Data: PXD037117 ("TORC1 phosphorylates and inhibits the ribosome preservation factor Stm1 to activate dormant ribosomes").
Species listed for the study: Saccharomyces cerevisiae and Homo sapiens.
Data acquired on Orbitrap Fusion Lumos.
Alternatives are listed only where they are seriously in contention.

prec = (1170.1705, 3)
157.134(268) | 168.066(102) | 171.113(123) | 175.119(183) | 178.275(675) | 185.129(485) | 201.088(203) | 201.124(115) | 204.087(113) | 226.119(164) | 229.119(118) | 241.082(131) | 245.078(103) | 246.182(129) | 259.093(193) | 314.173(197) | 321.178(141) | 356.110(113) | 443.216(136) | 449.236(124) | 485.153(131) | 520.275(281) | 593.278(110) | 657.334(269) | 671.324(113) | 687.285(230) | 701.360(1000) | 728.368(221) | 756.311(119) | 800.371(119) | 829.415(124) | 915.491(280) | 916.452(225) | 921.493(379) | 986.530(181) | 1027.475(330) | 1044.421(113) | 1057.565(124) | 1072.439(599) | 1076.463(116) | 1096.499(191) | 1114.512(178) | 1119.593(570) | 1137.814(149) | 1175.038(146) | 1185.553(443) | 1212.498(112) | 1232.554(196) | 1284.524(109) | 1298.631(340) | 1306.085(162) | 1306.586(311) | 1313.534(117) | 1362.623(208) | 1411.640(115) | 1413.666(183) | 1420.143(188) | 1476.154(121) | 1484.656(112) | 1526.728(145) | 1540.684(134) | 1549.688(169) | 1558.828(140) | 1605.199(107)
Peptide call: LAEEEDLFDSAHPEEGDLDLAS[Phospho]ESTAHAQSSK, probability 80%; or LAEEEDLFDSAHPEEGDLDLASES[Phospho]TAHAQSSK, probability 15%
Measured neutral mass: 3507.490 Da
Annotated peaks for the leading candidate: 321.178 -> y3 +SSK; 449.236 -> y4 +Q; 520.275 -> y5 +A; 657.334 -> y6 +H; 728.368 -> y7 +A; 829.415 -> y8 +T; 916.452 -> y9 +S; 1212.498 -> y11 +S[Phospho]E; 1076.463 -> y20^2+; 185.129 -> b2 +LA; 314.173 -> b3 +E; 443.216 -> b4 +E; 687.285 -> b6 +ED; 800.371 -> b7 +L; 1114.512 -> y11-H3PO4; 1185.553 -> y12-H3PO4; 593.278 -> y12-H3PO4^2+; 1298.631 -> y13-H3PO4; 1413.666 -> y14-H3PO4; 1175.038 -> y23-H3PO4^2+; 1306.085 -> y25-H3PO4^2+; 1362.623 -> y26-H3PO4^2+; 1420.143 -> y27-H3PO4^2+; 1484.656 -> y28-H3PO4^2+; 157.134 -> a2; 201.088 -> internal AE; 201.124 -> internal DL-CO; 229.119 -> internal DL; 241.082 -> internal EE-H2O; 245.078 -> internal ED; 259.093 -> internal EE; 1306.586 -> y25-H3PO4^2+ 13C